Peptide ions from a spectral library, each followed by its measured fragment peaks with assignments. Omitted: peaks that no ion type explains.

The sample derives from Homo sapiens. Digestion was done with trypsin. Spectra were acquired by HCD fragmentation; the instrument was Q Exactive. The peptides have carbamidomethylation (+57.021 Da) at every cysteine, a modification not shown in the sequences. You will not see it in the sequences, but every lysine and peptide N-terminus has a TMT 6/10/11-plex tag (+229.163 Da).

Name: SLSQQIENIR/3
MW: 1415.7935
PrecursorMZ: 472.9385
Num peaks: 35
158.092 14 y1-NH3+
175.119 44 y1+
198.087 9 int. SQ-H2O
200.139 13 int. NI-CO
215.139 4 int. IE-CO
216.098 6 int. SQ
226.082 9 int. EN-H2O
228.134 4 int. NI
230.170 35 whole tag
243.134 8 int. IE
244.093 17 int. EN
271.176 13 y2-NH3+
288.203 14 y2+
289.207 17 a1+
317.202 77 b1+
357.177 12 int. IEN
377.714 5 y6-H2O++
385.219 12 y3-NH3+
402.246 34 y3+
402.291 32 a2+
412.276 9 b2-H2O+
430.286 100 b2+
489.324 16 a3+
499.307 57 b3-H2O+
513.279 15 y4-H2O+
514.262 6 y4-NH3+
517.317 59 b3+
531.288 85 y4+
627.367 8 b4-H2O+
644.372 67 y5+
745.439 9 a5+
754.422 6 y6-H2O+
755.406 16 y6-NH3+
772.430 16 y6+
773.436 25 b5+
Reliability: very strong, 99%

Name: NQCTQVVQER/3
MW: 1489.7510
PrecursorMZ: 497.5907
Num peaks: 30
133.043 11 imm. C(cam)
158.092 18 y1-NH3+
175.119 76 y1+
200.139 5 int. QV-CO
212.103 4 int. TQ-H2O
228.135 11 int. QV
230.113 10 int. TQ
230.170 78 whole tag
287.135 9 y2-NH3+
304.160 17 y2+
316.217 13 a1+
344.213 76 b1+
415.194 18 y3-NH3+
432.220 50 y3+
444.276 26 a2+
455.245 17 b2-NH3+
472.272 100 b2+
514.263 10 y4-NH3+
531.288 99 y4+
604.307 19 a3+
630.357 83 y5+
632.301 37 b3+
705.354 5 a4+
715.341 13 b4-H2O+
733.352 19 b4+
741.390 25 y6-NH3+
758.414 35 y6+
833.416 9 a5+
859.459 11 y7+
861.406 19 b5+
Reliability: very strong, 99%

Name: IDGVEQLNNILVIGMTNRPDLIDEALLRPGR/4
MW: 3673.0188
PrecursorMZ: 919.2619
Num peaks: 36
175.119 6 y1+
228.135 16 int. LN
229.094 7 int. NN
230.171 24 whole tag
240.098 6 int. EQ-H2O
258.109 13 int. EQ
329.193 19 y3+
342.178 15 int. LNN
391.754 15 y7++
456.275 27 y8++
458.283 34 b2+
515.305 25 b3+
586.378 20 a4+
614.373 65 b4+
743.416 76 b5+
871.474 100 b6+
911.543 22 y8+
984.566 25 b7+
1003.533 8 y18-H2O++
1012.541 16 y18++
1013.043 23 y18++ isotope
1060.569 15 y19-NH3++
1069.083 14 y19++
1069.584 20 y19++ isotope
1097.104 16 b18-NH3++
1098.606 32 b8+
1110.098 21 y20-NH3++
1118.618 6 y20++
1119.118 13 y20++ isotope
1154.151 6 b19++
1175.158 18 y21++
1175.657 34 y21++ isotope
1212.641 35 b9+
1252.744 8 y11+
1308.713 12 b10-NH3+
1325.725 8 b10+
Reliability: very strong, 99%

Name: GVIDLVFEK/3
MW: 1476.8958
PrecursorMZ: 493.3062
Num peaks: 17
120.081 23 imm. F
230.170 14 whole tag
287.192 4 b1+
358.266 6 a2+
376.276 30 y1+
386.260 14 b2+
471.348 2 a3+
487.308 4 parent-H2O+++
499.345 7 b3+
505.319 26 y2+
614.371 100 b4+
652.387 28 y3+
699.461 4 a5+
727.456 26 b5+
751.456 2 y4+
798.529 2 a6+
826.524 5 b6+
Reliability: very strong, 99%

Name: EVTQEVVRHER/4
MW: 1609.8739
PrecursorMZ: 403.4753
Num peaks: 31
157.108 2 y1-H2O+
158.093 3 y1-NH3+
175.119 31 y1+
183.113 6 int. VT-H2O
201.124 9 int. VT
212.103 3 int. TQ-H2O
221.114 2 y3++
230.114 3 int. TQ
230.170 41 whole tag
267.109 3 int. HE
299.165 4 y4++
304.161 7 y2+
331.218 30 a1+
348.698 12 y5++
359.213 100 b1+
398.232 20 y6++
430.286 16 a2+
441.220 15 y3+
453.749 5 y7-H2O++
458.281 47 b2+
462.754 24 y7++
484.288 3 int. EVVR
517.778 3 y8-H2O++
518.270 18 y8-NH3++
526.783 11 y8++
541.318 13 b3-H2O+
559.330 7 b3+
577.308 3 y9++
580.294 11 y4-NH3+
679.365 9 y5-NH3+
778.433 3 y6-NH3+
Reliability: very strong, 99%